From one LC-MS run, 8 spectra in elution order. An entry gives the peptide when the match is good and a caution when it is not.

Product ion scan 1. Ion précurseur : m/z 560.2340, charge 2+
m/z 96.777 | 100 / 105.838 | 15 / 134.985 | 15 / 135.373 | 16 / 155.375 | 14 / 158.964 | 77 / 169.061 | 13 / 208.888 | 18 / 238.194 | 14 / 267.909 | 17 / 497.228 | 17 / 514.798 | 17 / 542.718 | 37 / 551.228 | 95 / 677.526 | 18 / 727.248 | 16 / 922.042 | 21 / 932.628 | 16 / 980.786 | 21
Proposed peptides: no reliable match

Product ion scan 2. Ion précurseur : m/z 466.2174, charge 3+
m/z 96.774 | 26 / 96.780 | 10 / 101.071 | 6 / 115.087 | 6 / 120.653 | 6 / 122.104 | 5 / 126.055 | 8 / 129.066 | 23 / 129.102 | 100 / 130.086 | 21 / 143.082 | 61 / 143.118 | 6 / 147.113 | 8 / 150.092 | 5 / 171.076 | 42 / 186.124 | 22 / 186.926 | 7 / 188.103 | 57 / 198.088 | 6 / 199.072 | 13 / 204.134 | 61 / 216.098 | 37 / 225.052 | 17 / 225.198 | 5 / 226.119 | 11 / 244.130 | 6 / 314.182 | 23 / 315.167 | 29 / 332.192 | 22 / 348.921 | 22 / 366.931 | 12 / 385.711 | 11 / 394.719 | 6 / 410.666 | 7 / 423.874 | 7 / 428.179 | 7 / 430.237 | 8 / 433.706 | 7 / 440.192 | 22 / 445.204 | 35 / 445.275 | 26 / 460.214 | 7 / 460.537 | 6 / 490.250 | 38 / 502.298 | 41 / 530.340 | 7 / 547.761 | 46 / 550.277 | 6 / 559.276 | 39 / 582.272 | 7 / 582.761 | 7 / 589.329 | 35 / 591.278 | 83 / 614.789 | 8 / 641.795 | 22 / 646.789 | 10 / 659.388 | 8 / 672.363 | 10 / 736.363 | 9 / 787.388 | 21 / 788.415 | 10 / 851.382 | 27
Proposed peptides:
#1 NTSDKDM(ox)SGLQGK 0.99
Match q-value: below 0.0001
Source protein: TraT complement resistance protein (traT, P13979)
Taxon: Escherichia coli
Marked peaks:
m/z 96.774 | 26 "?" / 96.780 | 10 "?" / 101.071 | 6 "immonium Q" / 115.087 | 6 "?" / 120.653 | 6 "?" / 122.104 | 5 "?" / 126.055 | 8 "?" / 129.066 | 23 "?" / 129.102 | 100 "y1-H2O" / 130.086 | 21 "y1-NH3" / 143.082 | 61 "?" / 143.118 | 6 "?" / 147.113 | 8 "y1" / 150.092 | 5 "?" / 171.076 | 42 "?" / 186.124 | 22 "y2-H2O" / 186.926 | 7 "?" / 188.103 | 57 "a2" / 198.088 | 6 "b2-H2O" / 199.072 | 13 "b2-NH3" / 204.134 | 61 "y2" / 216.098 | 37 "b2" / 225.052 | 17 "?" / 225.198 | 5 "?" / 226.119 | 11 "?" / 244.130 | 6 "int. DK" / 314.182 | 23 "y3-H2O" / 315.167 | 29 "y3-NH3" / 332.192 | 22 "y3" / 348.921 | 22 "?" / 366.931 | 12 "?" / 385.711 | 11 "?" / 394.719 | 6 "?" / 410.666 | 7 "?" / 423.874 | 7 "?" / 428.179 | 7 "?" / 430.237 | 8 "?" / 433.706 | 7 "?" / 440.192 | 22 "?" / 445.204 | 35 "?" / 445.275 | 26 "y4" / 460.214 | 7 "precursor-H2O(3+)" / 460.537 | 6 "precursor-NH3(3+)" / 490.250 | 38 "y9(2+)" / 502.298 | 41 "y5" / 530.340 | 7 "?" / 547.761 | 46 "y10(2+)" / 550.277 | 6 "?" / 559.276 | 39 "y11-CH4SO(2+)" / 582.272 | 7 "y11-H2O(2+)" / 582.761 | 7 "y11-NH3(2+)" / 589.329 | 35 "y6" / 591.278 | 83 "y11(2+)" / 614.789 | 8 "?" / 641.795 | 22 "y12(2+)" / 646.789 | 10 "?" / 659.388 | 8 "?" / 672.363 | 10 "y7-CH4SO" / 736.363 | 9 "y7" / 787.388 | 21 "y8-CH4SO" / 788.415 | 10 "?" / 851.382 | 27 "y8"

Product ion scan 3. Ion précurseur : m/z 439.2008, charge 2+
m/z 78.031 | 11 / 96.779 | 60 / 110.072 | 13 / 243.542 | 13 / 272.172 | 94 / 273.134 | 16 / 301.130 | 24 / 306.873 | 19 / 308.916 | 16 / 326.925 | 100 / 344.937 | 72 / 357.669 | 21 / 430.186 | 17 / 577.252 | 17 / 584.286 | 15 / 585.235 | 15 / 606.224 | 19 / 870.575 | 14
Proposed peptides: no confident match

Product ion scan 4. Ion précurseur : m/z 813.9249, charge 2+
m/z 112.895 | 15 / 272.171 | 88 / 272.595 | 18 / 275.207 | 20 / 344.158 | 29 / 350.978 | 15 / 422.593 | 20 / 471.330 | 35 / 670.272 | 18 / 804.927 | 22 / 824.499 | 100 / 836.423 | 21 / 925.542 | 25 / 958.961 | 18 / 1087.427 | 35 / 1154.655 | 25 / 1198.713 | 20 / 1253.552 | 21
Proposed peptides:
#1 SANAETQTPQQPVKK 0.99
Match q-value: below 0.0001
Source protein: Multidrug export protein EmrA (emrA, P27303)
Taxon: Escherichia coli
Marked peaks:
m/z 112.895 | 15 "?" / 272.171 | 88 "?" / 272.595 | 18 "?" / 275.207 | 20 "y2" / 344.158 | 29 "b4" / 350.978 | 15 "?" / 422.593 | 20 "?" / 471.330 | 35 "y4" / 670.272 | 18 "?" / 804.927 | 22 "precursor-H2O(2+)" / 824.499 | 100 "y7" / 836.423 | 21 "?" / 925.542 | 25 "y8" / 958.961 | 18 "?" / 1087.427 | 35 "?" / 1154.655 | 25 "y10" / 1198.713 | 20 "?" / 1253.552 | 21 "?"

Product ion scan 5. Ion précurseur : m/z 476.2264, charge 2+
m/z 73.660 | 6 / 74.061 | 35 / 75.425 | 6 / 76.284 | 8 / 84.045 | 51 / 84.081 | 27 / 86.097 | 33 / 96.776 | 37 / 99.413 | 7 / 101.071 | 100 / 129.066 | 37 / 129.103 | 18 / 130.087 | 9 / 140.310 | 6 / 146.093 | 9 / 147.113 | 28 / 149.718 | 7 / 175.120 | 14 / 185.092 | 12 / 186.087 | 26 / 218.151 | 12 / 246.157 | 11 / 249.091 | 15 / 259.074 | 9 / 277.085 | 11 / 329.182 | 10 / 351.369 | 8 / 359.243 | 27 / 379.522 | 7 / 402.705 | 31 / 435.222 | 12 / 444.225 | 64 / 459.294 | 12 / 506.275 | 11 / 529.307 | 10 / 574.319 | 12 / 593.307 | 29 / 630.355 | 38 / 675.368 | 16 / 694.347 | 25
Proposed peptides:
#1 M(ox)ETDLQAK 0.99
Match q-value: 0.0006
Source protein: Chaperone protein Skp (skp, P0AEU9)
Taxon: Escherichia coli
Marked peaks:
m/z 73.660 | 6 "?" / 74.061 | 35 "immonium T" / 75.425 | 6 "?" / 76.284 | 8 "?" / 84.045 | 51 "immonium E-H2O" / 84.081 | 27 "immonium K-NH3" / 86.097 | 33 "immonium L/I" / 96.776 | 37 "?" / 99.413 | 7 "?" / 101.071 | 100 "immonium Q" / 129.066 | 37 "?" / 129.103 | 18 "y1-H2O" / 130.087 | 9 "y1-NH3" / 140.310 | 6 "?" / 146.093 | 9 "?" / 147.113 | 28 "y1" / 149.718 | 7 "?" / 175.120 | 14 "?" / 185.092 | 12 "?" / 186.087 | 26 "?" / 218.151 | 12 "y2" / 246.157 | 11 "?" / 249.091 | 15 "a2" / 259.074 | 9 "b2-H2O" / 277.085 | 11 "b2" / 329.182 | 10 "y3-NH3" / 351.369 | 8 "?" / 359.243 | 27 "?" / 379.522 | 7 "?" / 402.705 | 31 "y7(2+)" / 435.222 | 12 "?" / 444.225 | 64 "precursor-CH4SO(2+)" / 459.294 | 12 "y4" / 506.275 | 11 "?" / 529.307 | 10 "?" / 574.319 | 12 "y5" / 593.307 | 29 "?" / 630.355 | 38 "?" / 675.368 | 16 "y6" / 694.347 | 25 "?"

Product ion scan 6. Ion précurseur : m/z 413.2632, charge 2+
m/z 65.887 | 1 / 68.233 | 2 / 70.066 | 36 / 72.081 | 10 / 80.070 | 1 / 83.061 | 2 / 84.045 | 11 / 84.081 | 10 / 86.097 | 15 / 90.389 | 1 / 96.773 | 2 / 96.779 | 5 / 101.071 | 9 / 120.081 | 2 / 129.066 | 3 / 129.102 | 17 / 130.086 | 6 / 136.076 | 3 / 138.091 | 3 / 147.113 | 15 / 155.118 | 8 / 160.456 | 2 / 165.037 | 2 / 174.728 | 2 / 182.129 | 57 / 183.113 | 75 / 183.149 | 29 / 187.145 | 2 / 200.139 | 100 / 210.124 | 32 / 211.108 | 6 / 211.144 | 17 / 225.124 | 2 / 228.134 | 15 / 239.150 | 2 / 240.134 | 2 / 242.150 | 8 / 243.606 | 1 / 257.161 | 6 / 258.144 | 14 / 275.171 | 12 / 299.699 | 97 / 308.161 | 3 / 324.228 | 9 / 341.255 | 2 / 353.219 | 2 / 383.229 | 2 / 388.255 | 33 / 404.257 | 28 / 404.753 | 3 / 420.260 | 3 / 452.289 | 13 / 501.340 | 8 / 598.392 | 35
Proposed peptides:
#1 QVPILQK 0.99
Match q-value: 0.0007
Source protein: Glutaredoxin 2 (grxB, P0AC61)
Taxon: Escherichia coli
Marked peaks:
m/z 65.887 | 1 "?" / 68.233 | 2 "?" / 70.066 | 36 "immonium P" / 72.081 | 10 "immonium V" / 80.070 | 1 "?" / 83.061 | 2 "?" / 84.045 | 11 "immonium Q-NH3" / 84.081 | 10 "immonium K-NH3" / 86.097 | 15 "immonium L/I" / 90.389 | 1 "?" / 96.773 | 2 "?" / 96.779 | 5 "?" / 101.071 | 9 "a1" / 120.081 | 2 "?" / 129.066 | 3 "?" / 129.102 | 17 "y1-H2O" / 130.086 | 6 "y1-NH3" / 136.076 | 3 "?" / 138.091 | 3 "?" / 147.113 | 15 "y1" / 155.118 | 8 "?" / 160.456 | 2 "?" / 165.037 | 2 "?" / 174.728 | 2 "?" / 182.129 | 57 "?" / 183.113 | 75 "?" / 183.149 | 29 "int. PI-CO" / 187.145 | 2 "?" / 200.139 | 100 "a2" / 210.124 | 32 "b2-H2O" / 211.108 | 6 "b2-NH3" / 211.144 | 17 "int. PI" / 225.124 | 2 "?" / 228.134 | 15 "b2" / 239.150 | 2 "?" / 240.134 | 2 "?" / 242.150 | 8 "int. LQ" / 243.606 | 1 "?" / 257.161 | 6 "y2-H2O" / 258.144 | 14 "y2-NH3" / 275.171 | 12 "y2" / 299.699 | 97 "y5(2+)" / 308.161 | 3 "b3-NH3" / 324.228 | 9 "int. PIL" / 341.255 | 2 "?" / 353.219 | 2 "?" / 383.229 | 2 "?" / 388.255 | 33 "y3" / 404.257 | 28 "precursor-H2O(2+)" / 404.753 | 3 "precursor-NH3(2+)" / 420.260 | 3 "b4-H2O" / 452.289 | 13 "int. PILQ" / 501.340 | 8 "y4" / 598.392 | 35 "y5"

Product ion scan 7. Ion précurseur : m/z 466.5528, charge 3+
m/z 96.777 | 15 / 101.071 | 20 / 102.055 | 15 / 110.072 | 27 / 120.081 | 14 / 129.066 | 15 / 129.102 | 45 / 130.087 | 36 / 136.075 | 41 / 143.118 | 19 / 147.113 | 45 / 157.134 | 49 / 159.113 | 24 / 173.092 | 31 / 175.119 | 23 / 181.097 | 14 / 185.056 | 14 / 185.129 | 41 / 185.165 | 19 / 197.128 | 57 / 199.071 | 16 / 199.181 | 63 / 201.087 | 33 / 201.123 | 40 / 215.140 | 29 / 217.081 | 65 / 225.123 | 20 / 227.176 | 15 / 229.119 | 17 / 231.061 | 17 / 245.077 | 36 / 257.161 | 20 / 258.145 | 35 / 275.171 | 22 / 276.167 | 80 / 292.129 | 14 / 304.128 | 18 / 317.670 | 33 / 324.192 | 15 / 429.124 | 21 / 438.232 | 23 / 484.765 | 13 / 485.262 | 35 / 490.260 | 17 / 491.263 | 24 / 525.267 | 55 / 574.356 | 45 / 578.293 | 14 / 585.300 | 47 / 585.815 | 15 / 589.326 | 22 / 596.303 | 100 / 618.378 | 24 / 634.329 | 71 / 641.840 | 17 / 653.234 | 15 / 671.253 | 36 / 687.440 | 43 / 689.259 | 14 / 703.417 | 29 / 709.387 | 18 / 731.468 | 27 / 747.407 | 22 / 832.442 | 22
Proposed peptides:
#1 ELDDDTLASYQK 0.99
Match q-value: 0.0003
Source protein: Glutamate synthase [NADPH] large chain (gltB, P09831)
Taxon: Escherichia coli
Marked peaks:
m/z 96.777 | 15 "?" / 101.071 | 20 "immonium Q" / 102.055 | 15 "a1" / 110.072 | 27 "?" / 120.081 | 14 "?" / 129.066 | 15 "?" / 129.102 | 45 "y1-H2O" / 130.087 | 36 "y1-NH3" / 136.075 | 41 "immonium Y" / 143.118 | 19 "?" / 147.113 | 45 "y1" / 157.134 | 49 "?" / 159.113 | 24 "?" / 173.092 | 31 "?" / 175.119 | 23 "?" / 181.097 | 14 "?" / 185.056 | 14 "?" / 185.129 | 41 "?" / 185.165 | 19 "?" / 197.128 | 57 "?" / 199.071 | 16 "?" / 199.181 | 63 "?" / 201.087 | 33 "?" / 201.123 | 40 "?" / 215.140 | 29 "a2" / 217.081 | 65 "?" / 225.123 | 20 "b2-H2O" / 227.176 | 15 "?" / 229.119 | 17 "?" / 231.061 | 17 "?" / 245.077 | 36 "?" / 257.161 | 20 "y2-H2O" / 258.145 | 35 "y2-NH3" / 275.171 | 22 "y2" / 276.167 | 80 "?" / 292.129 | 14 "?" / 304.128 | 18 "?" / 317.670 | 33 "?" / 324.192 | 15 "?" / 429.124 | 21 "?" / 438.232 | 23 "y3" / 484.765 | 13 "?" / 485.262 | 35 "?" / 490.260 | 17 "?" / 491.263 | 24 "?" / 525.267 | 55 "y4" / 574.356 | 45 "?" / 578.293 | 14 "y5-H2O" / 585.300 | 47 "?" / 585.815 | 15 "?" / 589.326 | 22 "?" / 596.303 | 100 "y5" / 618.378 | 24 "?" / 634.329 | 71 "?" / 641.840 | 17 "?" / 653.234 | 15 "?" / 671.253 | 36 "b6-H2O" / 687.440 | 43 "?" / 689.259 | 14 "b6" / 703.417 | 29 "?" / 709.387 | 18 "y6" / 731.468 | 27 "?" / 747.407 | 22 "?" / 832.442 | 22 "?"

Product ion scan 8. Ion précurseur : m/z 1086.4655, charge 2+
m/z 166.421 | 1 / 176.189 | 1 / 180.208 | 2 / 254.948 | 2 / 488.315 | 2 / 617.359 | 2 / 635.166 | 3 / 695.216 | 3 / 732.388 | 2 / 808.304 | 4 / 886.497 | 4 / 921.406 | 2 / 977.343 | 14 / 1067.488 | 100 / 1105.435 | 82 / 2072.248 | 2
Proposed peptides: not identified

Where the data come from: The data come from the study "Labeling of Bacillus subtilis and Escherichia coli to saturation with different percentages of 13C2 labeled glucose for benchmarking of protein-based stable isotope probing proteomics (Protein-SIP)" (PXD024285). Organisms in this study: Escherichia coli and Bacillus subtilis subsp. subtilis 6051-HGW. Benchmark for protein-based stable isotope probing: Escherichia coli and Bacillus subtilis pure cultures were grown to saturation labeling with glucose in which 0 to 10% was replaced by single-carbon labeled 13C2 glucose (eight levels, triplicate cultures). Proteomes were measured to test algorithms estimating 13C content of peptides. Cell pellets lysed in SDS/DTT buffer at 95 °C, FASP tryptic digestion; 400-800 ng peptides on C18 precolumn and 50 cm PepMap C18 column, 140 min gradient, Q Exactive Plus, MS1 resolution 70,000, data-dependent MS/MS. Sample conditions: strain: K12; material: cells; medium: M9 minimal medium with glucose; treatment: glucose-2-13C labeling; dose: 0% 13C2 glucose (natural abundance). The digesting enzyme was trypsin. These are HCD spectra acquired on Q Exactive Plus.